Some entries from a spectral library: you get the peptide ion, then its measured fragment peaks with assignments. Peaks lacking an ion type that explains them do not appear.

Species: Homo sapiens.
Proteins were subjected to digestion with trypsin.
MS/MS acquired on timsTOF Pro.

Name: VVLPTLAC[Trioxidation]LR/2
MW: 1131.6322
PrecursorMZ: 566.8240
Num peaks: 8
288.203 42 y2
383.230 13 PTLA internal
510.238 13 y4
623.322 12 y5
623.416 10 b6
694.454 13 b7
821.417 100 y7
934.509 21 y8
P(correct): 85%

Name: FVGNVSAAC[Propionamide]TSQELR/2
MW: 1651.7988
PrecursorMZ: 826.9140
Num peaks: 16
370.206 10 VGNV internal
401.183 16 b4-NH3
489.285 18 a5
500.252 13 b5-NH3
517.278 43 b5
632.339 20 y5
675.347 10 b7
703.839 11 y13++
704.341 11 y13++ isotope
729.350 9 b8-NH3
733.378 45 y6
907.431 53 y7
978.462 23 y8
1049.505 52 y9
1136.531 100 y10
1235.604 21 y11
P(correct): 99%

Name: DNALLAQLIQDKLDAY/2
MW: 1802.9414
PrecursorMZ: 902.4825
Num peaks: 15
230.080 22 b2
300.154 38 LDA internal
301.117 80 b3
369.248 28 ALLA internal
414.199 95 b4
527.281 82 b5
581.295 53 b6-NH3
598.320 97 b6
726.372 44 b7
836.446 79 y15-NH3++
839.465 35 b8
852.408 38 y7
965.501 100 y8
1178.604 38 b11-NH3
1277.673 57 y11
P(correct): 99%